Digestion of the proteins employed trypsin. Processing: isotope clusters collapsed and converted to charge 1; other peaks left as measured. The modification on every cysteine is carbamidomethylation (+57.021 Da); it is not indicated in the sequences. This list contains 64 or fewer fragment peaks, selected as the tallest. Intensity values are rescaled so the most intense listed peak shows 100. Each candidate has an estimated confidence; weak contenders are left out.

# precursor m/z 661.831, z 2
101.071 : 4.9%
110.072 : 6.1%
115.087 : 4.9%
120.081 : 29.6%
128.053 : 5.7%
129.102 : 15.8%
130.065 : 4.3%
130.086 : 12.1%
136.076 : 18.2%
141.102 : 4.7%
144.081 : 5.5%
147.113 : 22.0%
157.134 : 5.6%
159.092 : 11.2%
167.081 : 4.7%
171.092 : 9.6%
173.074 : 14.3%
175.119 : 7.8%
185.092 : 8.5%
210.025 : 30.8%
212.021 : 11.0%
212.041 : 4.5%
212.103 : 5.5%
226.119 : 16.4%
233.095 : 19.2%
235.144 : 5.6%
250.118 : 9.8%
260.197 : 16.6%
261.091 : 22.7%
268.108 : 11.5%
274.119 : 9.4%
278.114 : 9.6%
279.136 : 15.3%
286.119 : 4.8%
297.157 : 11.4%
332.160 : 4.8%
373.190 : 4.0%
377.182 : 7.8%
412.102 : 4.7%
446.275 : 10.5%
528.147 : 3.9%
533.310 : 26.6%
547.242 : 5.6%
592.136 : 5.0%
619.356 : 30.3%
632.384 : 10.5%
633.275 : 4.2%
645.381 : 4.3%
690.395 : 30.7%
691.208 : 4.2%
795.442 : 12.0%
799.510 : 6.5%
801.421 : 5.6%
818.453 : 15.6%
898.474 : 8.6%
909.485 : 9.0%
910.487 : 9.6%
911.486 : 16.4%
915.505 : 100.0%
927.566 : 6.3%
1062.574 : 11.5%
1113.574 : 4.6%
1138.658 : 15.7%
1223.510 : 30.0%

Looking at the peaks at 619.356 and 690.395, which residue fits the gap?
The separation is 71.039, consistent with alanine (A) at residue mass 71.037.

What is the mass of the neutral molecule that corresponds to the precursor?
The calculation (m/z − 1.00728) × 2 returns 1321.647 Da.

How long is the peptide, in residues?
11 residues.

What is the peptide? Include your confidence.
EMFPQAPYIAR
Probability correct: 99%

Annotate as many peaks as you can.
y1 +R (175.12) | y5 (619.36) | y6 +A (690.40) | y7 +Q (818.45) | y8 +P (915.51) | y9 +F (1062.57) | b2 +EM (261.09) | b5 +FPQ (633.28) | y7-NH3 (801.42) | y8-NH3 (898.47) | a2 (233.10) | internal PQA (297.16) | internal APY (332.16) | internal FPQ (373.19) | imm Q (101.07) | imm F (120.08) | imm Y (136.08)

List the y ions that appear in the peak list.
y1, y5, y6, y7, y8 and y9.